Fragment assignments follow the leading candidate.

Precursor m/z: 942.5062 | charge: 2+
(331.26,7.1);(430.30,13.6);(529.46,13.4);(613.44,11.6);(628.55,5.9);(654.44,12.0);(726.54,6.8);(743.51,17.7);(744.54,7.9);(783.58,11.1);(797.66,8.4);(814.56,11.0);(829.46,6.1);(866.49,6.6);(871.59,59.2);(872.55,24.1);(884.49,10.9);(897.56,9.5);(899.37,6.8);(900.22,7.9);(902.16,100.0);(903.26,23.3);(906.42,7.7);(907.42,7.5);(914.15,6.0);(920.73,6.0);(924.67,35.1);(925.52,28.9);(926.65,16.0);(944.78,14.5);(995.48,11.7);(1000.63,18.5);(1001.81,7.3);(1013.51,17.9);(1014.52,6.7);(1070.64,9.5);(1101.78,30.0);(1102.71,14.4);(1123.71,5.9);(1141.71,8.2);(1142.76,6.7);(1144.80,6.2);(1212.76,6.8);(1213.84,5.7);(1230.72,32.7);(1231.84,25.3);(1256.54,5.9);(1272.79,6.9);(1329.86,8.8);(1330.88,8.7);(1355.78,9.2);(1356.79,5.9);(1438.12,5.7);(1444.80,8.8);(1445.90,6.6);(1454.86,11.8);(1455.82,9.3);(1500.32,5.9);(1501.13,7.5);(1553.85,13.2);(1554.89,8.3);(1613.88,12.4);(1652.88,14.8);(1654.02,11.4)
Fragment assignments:
y3	331.26
y4	430.30
y5	529.46
y6	628.55
y7	743.51
y8	814.56
y9	871.59
y10	1000.63
y11	1101.78
y12	1230.72
y13	1329.86
y14	1444.80
y17++	829.46
b7	654.44
b8	783.58
b9	884.49
b10	1013.51
b11	1070.64
b12	1141.71
b13	1256.54
b14	1355.78
b15	1454.86
b16	1553.85
b17	1652.88
y7-NH3	726.54
y12-H2O	1212.76
b9-H2O	866.49
b10-H2O	995.48
b12-H2O	1123.71
y7 13C	744.54
y9 13C	872.55
y10 13C	1001.81
b10 13C	1014.52
y11 13C	1102.71
b12 13C	1142.76
y12-H2O 13C	1213.84
y12 13C	1231.84
y13 13C	1330.88
b14 13C	1356.79
y14 13C	1445.90
b15 13C	1455.82
b16 13C	1554.89
b17 13C	1654.02
Likeliest peptide: LLAAADVETEGADVVVVGR (firm, 99%)
Mods: none
Precursor mass error: -1.1 ppm
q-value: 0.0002
Source protein: Bifunctional protein FolD (folD, A0A558GBZ2)
Species: Haloferax volcanii

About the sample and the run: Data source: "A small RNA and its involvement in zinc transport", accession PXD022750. The sample under study is from Haloferax volcanii. Sample details: strain: H66; genotype: wild type; material: cells; extract: cytosolic fraction; medium: Hv-Ca medium with uracil; time: exponential phase (OD650 0.6-0.74). Cleaved with trypsin. The instrument in this experiment was LTQ Orbitrap Velos; ions were fragmented by CID. Low-resolution MS/MS; allow 0.5 m/z on fragment masses.